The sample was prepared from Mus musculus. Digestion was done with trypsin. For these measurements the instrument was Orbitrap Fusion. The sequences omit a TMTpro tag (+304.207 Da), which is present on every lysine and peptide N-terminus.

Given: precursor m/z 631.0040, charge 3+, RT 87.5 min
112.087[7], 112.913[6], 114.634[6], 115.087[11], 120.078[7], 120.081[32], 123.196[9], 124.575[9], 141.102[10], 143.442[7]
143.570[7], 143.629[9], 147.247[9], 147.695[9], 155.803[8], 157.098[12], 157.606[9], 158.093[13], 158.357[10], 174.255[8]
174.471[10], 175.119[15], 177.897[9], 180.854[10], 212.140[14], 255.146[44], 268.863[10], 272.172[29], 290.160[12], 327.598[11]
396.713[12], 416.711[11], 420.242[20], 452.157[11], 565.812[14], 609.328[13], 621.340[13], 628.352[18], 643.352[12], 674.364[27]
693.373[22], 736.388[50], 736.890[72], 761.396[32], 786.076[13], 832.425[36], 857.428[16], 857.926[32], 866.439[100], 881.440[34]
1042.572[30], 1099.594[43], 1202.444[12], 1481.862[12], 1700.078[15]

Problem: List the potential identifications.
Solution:
  DSERGPLASPAFSPR	99%

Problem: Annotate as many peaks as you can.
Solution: Imm-R-NH3 112.09, Imm-F 120.08, y1-NH3 158.09, y1 175.12, y2-NH3 255.15, y2 272.17, b4^2 396.71, b1 420.24, b8^2 565.81, b9^2 609.33, y12^2 628.35, y6 674.36, b11^2 693.37, y14^2 736.39, y14^2 isotope 736.89, y7 761.40, y10 1042.57, y11 1099.59

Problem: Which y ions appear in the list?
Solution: y1, y2, y6, y7, y10, y11, y12 and y14.

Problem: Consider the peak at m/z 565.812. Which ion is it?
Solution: m/z 565.812 is assigned as b8^2, that is, the first 8 residues (DSERGPLA), charge 2+.

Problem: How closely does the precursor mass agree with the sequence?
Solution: The calculated m/z comes out at 631.0046, for an error of -1.0 ppm.

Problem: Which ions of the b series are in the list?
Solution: b1, b4, b8, b9 and b11.